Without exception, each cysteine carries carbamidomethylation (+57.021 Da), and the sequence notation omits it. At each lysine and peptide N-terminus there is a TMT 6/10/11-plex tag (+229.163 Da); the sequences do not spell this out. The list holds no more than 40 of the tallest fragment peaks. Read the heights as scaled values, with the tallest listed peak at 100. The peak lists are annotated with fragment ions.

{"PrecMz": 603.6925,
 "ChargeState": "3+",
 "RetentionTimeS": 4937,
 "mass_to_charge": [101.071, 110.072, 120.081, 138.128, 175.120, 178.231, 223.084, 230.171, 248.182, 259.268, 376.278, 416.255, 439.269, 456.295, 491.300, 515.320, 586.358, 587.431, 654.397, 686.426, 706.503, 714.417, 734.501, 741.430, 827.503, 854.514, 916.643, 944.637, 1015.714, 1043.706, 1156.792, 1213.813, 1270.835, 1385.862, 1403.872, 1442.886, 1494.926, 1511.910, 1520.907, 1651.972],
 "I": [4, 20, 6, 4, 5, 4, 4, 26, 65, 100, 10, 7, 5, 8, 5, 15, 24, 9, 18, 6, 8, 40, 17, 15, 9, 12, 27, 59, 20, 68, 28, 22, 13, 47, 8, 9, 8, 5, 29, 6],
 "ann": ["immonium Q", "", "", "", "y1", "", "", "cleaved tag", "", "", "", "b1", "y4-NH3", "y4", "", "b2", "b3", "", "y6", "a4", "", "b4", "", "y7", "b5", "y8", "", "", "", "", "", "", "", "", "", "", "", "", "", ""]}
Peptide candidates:
- WVAQIQLSPTPLAR | 99%
Modifications: only the fixed ones
Precursor mass error: +2.5 ppm
Explained intensity: 24%
Cleavages seen: 10 of 13
Species: Bacillus subtilis
Order taken from the database: P9-T10, P11-A13

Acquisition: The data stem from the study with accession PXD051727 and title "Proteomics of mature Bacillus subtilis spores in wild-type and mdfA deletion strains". Taxon: Bacillus subtilis PY79. Cleaved with trypsin. The measurements were made on Orbitrap Fusion.